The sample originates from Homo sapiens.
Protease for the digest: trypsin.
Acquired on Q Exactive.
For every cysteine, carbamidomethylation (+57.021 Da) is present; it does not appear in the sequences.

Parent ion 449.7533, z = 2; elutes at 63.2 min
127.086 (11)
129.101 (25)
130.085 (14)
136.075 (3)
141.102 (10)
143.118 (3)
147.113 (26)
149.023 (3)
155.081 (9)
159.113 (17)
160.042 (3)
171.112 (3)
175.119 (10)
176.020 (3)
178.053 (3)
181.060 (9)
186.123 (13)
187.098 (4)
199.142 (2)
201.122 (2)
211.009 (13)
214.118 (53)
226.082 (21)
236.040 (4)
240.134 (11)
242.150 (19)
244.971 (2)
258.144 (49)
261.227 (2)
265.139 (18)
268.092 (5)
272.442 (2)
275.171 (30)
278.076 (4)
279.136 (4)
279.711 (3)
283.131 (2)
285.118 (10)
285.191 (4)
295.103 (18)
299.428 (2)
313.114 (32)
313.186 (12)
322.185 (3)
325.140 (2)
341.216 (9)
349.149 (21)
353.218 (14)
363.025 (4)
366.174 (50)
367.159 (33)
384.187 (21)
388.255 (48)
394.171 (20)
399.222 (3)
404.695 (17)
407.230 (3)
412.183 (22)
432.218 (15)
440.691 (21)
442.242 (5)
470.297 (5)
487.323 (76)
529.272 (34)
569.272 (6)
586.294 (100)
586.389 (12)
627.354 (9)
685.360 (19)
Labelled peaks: {"y1-H2O": 129.10, "y1-NH3": 130.09, "y1": 147.11, "b2": 226.08, "y2-NH3": 258.14, "y2": 275.17, "a3": 285.12, "b3-H2O": 295.10, "b3": 313.11, "internal VLQ": 341.22, "a4": 384.19, "y3": 388.26, "b4-H2O": 394.17, "b4": 412.18, "y4-NH3": 470.30, "y4": 487.32, "y5": 586.39}
Rank 1: [Gln->pyro-Glu]-QNSVVLQK (almost certain)
Mods: cyclisation to pyroglutamate on the N-terminus; Molecular formula: C39H67N11O13; Monoisotopic mass: 897.4920 Da; Intensity explained: 41%; Protein: Collagen alpha-1(XII) chain (COL12A1, Q99715); Taxon: Homo sapiens; Observed mass: 897.492 Da; Stretches of unproven order: Q1-N2